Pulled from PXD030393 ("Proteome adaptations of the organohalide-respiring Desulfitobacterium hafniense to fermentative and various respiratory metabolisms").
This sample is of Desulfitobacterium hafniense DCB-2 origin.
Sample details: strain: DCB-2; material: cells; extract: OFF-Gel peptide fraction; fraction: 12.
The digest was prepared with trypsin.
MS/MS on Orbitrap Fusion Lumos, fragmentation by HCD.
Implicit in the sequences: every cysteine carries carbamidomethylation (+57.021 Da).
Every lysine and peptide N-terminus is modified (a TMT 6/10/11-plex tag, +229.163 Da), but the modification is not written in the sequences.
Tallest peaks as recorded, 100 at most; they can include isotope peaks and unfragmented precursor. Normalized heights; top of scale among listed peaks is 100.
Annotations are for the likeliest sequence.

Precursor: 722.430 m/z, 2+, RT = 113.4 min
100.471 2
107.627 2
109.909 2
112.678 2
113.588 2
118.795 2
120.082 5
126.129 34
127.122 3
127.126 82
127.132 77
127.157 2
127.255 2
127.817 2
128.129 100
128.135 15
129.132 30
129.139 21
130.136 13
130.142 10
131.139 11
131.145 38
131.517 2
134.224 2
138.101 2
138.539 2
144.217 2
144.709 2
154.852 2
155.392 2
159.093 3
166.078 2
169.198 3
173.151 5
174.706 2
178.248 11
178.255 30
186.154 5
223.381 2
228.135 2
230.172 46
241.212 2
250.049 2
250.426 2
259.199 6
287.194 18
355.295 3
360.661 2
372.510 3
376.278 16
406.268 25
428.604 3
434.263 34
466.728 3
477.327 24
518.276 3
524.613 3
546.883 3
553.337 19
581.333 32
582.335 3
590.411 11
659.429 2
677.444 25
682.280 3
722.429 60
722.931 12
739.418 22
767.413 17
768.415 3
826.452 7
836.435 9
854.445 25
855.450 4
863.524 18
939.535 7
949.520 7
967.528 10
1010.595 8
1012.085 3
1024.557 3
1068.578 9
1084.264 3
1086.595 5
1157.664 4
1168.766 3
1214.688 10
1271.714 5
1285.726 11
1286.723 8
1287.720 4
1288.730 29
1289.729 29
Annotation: 128.129 = tag reporter | 127.126 = tag reporter | 127.132 = tag reporter | 722.429 = prec^2+ | 230.172 = cleaved tag | 131.145 = tag reporter | 434.263 = b2 | 126.129 = tag reporter | 581.333 = b3 | 129.132 = tag reporter | 854.445 = b5 | 677.444 = y4 | 406.268 = a2 | 477.327 = y2 | 739.418 = a4 | 129.139 = tag reporter | 553.337 = a3 | 287.194 = b1 | 863.524 = y5 | 767.413 = b4 | 376.278 = y1 | 128.135 = tag reporter | 130.136 = tag reporter | 722.931 = prec^2+ 13C | 590.411 = y3 | 131.139 = tag reporter | 967.528 = b6 | 130.142 = tag reporter | 1068.578 = b7 | 836.435 = b5-H2O | 1010.595 = y6 | 826.452 = a5 | 949.520 = b6-H2O | 939.535 = a6 | 259.199 = a1 | 120.082 = immonium F | 1157.664 = y7 | 855.450 = b5 13C | 127.122 = tag reporter | 159.093 = immonium W | 582.335 = b3 13C | 768.415 = b4 13C | 659.429 = y4-H2O
Best match: GFFWSLTK
Match probability: 99%
Modifications: only the fixed ones; Elemental formula: C66[13C]8H108N12[15N]2O15; Taxon: Desulfitobacterium hafniense; Measured neutral mass: 1442.845 Da